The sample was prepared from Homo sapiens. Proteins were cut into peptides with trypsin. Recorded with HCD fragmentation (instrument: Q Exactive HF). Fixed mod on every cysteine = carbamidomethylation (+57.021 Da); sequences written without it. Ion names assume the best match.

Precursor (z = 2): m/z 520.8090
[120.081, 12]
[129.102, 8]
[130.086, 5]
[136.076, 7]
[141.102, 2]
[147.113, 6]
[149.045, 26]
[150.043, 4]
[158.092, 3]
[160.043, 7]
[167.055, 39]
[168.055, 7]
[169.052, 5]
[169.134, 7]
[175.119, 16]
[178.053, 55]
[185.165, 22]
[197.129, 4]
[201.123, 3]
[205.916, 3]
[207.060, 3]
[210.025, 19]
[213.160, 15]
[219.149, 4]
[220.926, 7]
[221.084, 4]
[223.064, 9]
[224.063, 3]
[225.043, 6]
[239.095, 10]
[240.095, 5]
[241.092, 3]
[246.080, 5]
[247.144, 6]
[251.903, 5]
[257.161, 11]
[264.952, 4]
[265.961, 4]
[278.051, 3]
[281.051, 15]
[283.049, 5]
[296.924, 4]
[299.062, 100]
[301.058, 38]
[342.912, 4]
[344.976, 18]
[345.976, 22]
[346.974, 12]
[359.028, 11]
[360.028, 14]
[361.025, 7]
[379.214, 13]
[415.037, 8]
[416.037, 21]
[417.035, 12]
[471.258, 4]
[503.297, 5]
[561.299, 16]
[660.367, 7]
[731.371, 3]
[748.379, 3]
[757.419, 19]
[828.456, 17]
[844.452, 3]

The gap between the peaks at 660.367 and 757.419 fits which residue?
For a gap of 97.052, the match is proline (P), with residue mass 97.053.

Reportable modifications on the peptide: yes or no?
None.

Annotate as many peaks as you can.
175.119 -> y1, 561.299 -> y5, 660.367 -> y6, 757.419 -> y7, 379.214 -> y7²⁺, 828.456 -> y8, 213.160 -> b2, 158.092 -> y1-NH3, 185.165 -> a2

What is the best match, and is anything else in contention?
VIAPVGESLR
Match confidence: 0.99

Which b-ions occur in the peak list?
b2.

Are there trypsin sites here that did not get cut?
The peptide contains none.

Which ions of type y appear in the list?
y1, y5, y6, y7 and y8.